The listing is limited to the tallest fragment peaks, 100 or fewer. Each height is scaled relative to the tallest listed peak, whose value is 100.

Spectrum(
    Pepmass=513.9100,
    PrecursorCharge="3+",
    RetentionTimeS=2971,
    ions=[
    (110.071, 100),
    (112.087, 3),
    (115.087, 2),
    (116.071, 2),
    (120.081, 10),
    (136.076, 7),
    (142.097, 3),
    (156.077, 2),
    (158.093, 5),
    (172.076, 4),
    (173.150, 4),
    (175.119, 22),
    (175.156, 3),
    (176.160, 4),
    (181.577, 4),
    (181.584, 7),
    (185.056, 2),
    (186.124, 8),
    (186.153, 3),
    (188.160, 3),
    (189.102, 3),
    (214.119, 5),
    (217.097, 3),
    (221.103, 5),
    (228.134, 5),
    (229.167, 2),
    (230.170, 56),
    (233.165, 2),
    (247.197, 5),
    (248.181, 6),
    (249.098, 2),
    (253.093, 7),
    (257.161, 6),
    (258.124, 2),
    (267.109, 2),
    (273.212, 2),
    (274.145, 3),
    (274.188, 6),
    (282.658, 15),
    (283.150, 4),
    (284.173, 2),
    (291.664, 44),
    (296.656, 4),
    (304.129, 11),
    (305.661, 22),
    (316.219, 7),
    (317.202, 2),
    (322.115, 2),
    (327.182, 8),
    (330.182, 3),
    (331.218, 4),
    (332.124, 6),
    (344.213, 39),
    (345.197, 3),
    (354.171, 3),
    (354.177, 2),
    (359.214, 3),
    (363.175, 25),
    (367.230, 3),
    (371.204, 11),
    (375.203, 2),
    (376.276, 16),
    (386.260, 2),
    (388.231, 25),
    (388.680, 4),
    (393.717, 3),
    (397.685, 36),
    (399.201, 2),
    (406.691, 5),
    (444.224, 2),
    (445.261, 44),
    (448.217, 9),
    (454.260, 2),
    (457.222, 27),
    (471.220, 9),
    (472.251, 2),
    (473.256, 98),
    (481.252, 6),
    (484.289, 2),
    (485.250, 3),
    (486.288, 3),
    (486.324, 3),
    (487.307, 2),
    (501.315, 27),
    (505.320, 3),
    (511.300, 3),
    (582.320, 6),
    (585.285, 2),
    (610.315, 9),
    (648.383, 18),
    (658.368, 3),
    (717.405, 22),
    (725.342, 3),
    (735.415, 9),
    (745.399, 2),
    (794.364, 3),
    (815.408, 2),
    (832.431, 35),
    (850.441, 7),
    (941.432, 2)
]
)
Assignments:
imm. H: 110.071
imm. R-NH3: 112.087
imm. F: 120.081
y1-NH3: 158.093
y1: 175.119
internal-NV-CO: 186.124
internal-NV: 214.119
internal-IN: 228.134
tag ion: 230.170
internal-EH-H2O: 249.098
internal-HD: 253.093
y2-NH3: 257.161
internal-EH: 267.109
y2: 274.188
b3-H2O²⁺: 296.656
b3²⁺: 305.661
a1: 316.219
b1: 344.213
b4-H2O²⁺: 354.171
b4²⁺: 363.175
y3-NH3: 371.204
internal-FIN: 375.203
y3: 388.231
b5-H3PO4²⁺: 397.685
a2: 445.261
b6-H3PO4²⁺: 471.220
b2: 473.256
p-H3PO4³⁺: 481.252
y4-NH3: 484.289
y8-H3PO4²⁺: 485.250
y4: 501.315
a3: 582.320
b3: 610.315
y5: 648.383
y6-H3PO4: 717.405
b4: 725.342
b5-H3PO4: 794.364
y7-H3PO4: 832.431
b6-H3PO4: 941.432
Leading candidate: [TMT6plex]-NEHDS[Phospho]FINVR
P(correct): 99%
Calculated monoisotopic mass: 1538.7082 Da
Precursor mass error: +0.0 ppm
Matched intensity: 69%
Bond coverage: 9 of 9
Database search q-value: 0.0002
Source protein: Uncharacterized protein (PF3D7_1122500, Q8IIE1)
Species: Plasmodium falciparum
Neutral mass: 1538.708 Da
Residues whose order the peaks leave open: none

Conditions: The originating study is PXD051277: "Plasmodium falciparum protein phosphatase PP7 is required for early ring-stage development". The sample analysed here came from Plasmodium falciparum 3D7. The study examines the role of the calcium-dependent phosphatase PP7 in asexual blood-stage Plasmodium falciparum using a rapamycin-inducible DiCre gene disruption line. Schizonts from vehicle (DMSO) and rapamycin-treated PP7-HA:loxP parasites (five replicates each) were pooled into one TMT10plex set for phosphoproteomics, so each run mixes both conditions. Conditions of this sample: strain: 3D7 DiCre PP7-HA:loxP; material: schizonts (saponin-lysed parasite pellet); medium: RPMI 1640 with Albumax II in human erythrocytes; extract: SMOAC phosphopeptide enrichment, basic reversed-phase fractionation; tmt channels: vehicle (DMSO) vs rapamycin-induced PP7 disruption, 5 each; fraction: fraction 4. Proteins were subjected to digestion with trypsin. Fragmentation by HCD; spectra measured on Orbitrap Eclipse.